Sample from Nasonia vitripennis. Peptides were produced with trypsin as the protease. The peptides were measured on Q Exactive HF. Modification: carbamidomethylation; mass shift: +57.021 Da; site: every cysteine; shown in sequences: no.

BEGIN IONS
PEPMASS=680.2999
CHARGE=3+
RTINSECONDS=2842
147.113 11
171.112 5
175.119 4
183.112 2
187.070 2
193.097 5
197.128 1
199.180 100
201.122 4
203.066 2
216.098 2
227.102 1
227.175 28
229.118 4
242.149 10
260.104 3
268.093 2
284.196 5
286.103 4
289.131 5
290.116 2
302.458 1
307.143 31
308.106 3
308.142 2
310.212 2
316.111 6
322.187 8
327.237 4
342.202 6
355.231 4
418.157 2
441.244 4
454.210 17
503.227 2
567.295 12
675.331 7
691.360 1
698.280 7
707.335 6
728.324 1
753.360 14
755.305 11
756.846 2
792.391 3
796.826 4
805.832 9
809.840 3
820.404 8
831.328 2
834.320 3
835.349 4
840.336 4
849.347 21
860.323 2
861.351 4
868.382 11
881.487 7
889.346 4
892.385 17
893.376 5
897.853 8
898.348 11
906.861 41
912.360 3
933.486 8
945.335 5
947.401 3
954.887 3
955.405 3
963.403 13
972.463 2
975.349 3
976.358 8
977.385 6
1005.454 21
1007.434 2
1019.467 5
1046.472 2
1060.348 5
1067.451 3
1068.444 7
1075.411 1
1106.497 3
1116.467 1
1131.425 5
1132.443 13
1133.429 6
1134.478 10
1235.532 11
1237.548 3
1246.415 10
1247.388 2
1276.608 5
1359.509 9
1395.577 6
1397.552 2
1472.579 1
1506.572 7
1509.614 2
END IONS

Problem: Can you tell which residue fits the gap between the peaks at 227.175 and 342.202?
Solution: The distance between the peaks is 115.027, which fits the residue mass of aspartate (D), 115.027.

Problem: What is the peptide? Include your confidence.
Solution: {"LLDSTNCTEHDGELFCK": "confident"}

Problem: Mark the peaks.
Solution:
a2+: 199.18
y15++: 906.86
y2+: 307.14
b2+: 227.18
y8+: 1005.45
y14++: 849.35
y3+: 454.21
y6+: 753.36
y16++: 963.40
y4+: 567.30
y12++: 755.31
y10+: 1235.53
y15-NH3++: 898.35
y7+: 868.38
y1+: 147.11
y9+: 1134.48
y13++: 805.83
y15-H2O++: 897.85
y11++: 698.28
b3+: 342.20
y11+: 1395.58
y2-H2O+: 289.13
internal LD: 229.12
y14-H2O++: 840.34
internal LD-CO: 201.12
y13-H2O++: 796.83
y16-NH3++: 954.89
internal FC: 308.11
y12+: 1509.61
internal GE: 187.07
internal DS: 203.07
y8++: 503.23
internal DSTN: 418.16
internal TN: 216.10
y2-NH3+: 290.12
b13+: 1472.58
y9-H2O+: 1116.47

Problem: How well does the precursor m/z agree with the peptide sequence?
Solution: theoretical_mz=680.2997; error=+0.3 ppm.